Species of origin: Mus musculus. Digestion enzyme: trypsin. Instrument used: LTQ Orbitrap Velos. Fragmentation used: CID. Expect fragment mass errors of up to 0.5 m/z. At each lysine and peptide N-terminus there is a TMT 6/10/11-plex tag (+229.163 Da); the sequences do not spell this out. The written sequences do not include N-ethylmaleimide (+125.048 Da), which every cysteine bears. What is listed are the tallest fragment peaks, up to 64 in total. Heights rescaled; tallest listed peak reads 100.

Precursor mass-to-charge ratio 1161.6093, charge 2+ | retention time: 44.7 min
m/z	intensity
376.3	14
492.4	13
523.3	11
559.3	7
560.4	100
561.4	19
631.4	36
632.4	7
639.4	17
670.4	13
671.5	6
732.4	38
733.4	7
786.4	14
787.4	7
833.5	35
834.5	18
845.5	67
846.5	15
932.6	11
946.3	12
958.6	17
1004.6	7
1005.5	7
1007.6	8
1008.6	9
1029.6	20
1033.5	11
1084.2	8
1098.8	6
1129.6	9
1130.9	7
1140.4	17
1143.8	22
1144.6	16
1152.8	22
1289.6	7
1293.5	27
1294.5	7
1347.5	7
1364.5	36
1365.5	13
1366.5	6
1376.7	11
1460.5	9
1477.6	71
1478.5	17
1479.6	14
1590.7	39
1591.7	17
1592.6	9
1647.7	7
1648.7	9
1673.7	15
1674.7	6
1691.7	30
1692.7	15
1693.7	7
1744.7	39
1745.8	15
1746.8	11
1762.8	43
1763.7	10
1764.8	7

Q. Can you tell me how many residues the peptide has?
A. 18 residues in total.

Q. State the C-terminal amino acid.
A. Lysine, symbol K.

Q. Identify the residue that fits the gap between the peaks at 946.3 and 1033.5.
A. They sit 87.2 apart, and that matches serine (S) (residue mass 87.0).

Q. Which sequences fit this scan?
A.
1) ENNSGTNSMEAILTAPSK - 0.99

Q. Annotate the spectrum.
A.
376.3 → y1
560.4 → y3
631.4 → y4
732.4 → y5
845.5 → y6
958.6 → y7
1029.6 → y8
1289.6 → y10
1376.7 → y11
1648.7 → y14
946.3 → b7
1033.5 → b8
1293.5 → b10
1364.5 → b11
1477.6 → b12
1590.7 → b13
1691.7 → b14
1762.8 → b15
1347.5 → b11-NH3
1460.5 → b12-NH3
1673.7 → b14-H2O
1744.7 → b15-H2O
559.3 → a3
1005.5 → a8
1152.8 → p-H2O 2+
561.4 → y3 iso1
632.4 → y4 iso1
733.4 → y5 iso1
846.5 → y6 iso1
1294.5 → b10 iso1
1365.5 → b11 iso1
1478.5 → b12 iso1
1591.7 → b13 iso1
1692.7 → b14 iso1
1763.7 → b15 iso1

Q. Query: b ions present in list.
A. b7, b8, b10, b11, b12, b13, b14 and b15.

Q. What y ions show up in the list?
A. y1, y3, y4, y5, y6, y7, y8, y10, y11 and y14.

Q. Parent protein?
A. Inhibitor of Bruton tyrosine kinase (Ibtk, Q6ZPR6), residues 1167 to 1184.

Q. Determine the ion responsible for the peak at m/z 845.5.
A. m/z 845.5 is assigned as y6, that is, the last 6 residues (LTAPSK), charge 1+.